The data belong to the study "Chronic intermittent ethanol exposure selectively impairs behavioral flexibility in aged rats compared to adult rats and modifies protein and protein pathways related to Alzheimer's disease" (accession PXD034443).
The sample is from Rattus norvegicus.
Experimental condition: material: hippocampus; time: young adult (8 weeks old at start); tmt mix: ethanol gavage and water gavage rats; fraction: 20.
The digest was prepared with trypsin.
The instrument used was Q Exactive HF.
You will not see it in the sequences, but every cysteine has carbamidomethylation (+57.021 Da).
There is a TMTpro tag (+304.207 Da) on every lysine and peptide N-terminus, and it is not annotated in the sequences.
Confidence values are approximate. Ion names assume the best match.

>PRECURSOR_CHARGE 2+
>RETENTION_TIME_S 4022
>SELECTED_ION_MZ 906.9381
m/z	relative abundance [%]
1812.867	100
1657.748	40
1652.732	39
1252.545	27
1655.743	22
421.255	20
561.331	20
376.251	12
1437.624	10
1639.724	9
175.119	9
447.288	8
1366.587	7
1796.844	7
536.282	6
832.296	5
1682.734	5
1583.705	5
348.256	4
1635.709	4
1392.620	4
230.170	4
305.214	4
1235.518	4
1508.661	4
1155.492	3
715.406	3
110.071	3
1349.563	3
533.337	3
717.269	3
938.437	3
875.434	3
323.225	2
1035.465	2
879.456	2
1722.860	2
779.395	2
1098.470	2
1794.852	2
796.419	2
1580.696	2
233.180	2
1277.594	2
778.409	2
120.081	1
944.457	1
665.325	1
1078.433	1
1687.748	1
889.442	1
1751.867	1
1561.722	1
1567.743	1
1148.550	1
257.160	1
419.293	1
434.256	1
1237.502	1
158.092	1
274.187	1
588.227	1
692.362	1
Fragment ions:
  120.081 immonium F
  158.092 y1-NH3
  175.119 y1
  257.160 y2-NH3
  274.187 y2
  305.214 intact tag
  348.256 a1
  376.251 b1
  419.293 a2
  421.255 y3
  447.288 b2
  533.337 a3
  536.282 y4
  561.331 b3
  588.227 int. PGCCL
  665.325 y5
  715.406 b5
  717.269 int. PGCCLE
  778.409 y6
  875.434 b6
  938.437 y7
  1035.465 b7
  1098.470 y8
  1148.550 b8
  1155.492 y9
  1235.518 y10-NH3
  1252.545 y10
  1277.594 b9
  1349.563 y11-NH3
  1366.587 y11
  1392.620 b10
  1437.624 y12
  1812.867 precursor
Possible identities:
  AANPGCCLEDFVR | 0.99
PTMs: only the fixed ones | Formula: C70[13C]7H122N20[15N]2O24S2 | Precursor mass error: -0.2 ppm | Share of listed intensity explained: 61% | Bonds covered: 12 of 12 | Observed mass: 1811.862 Da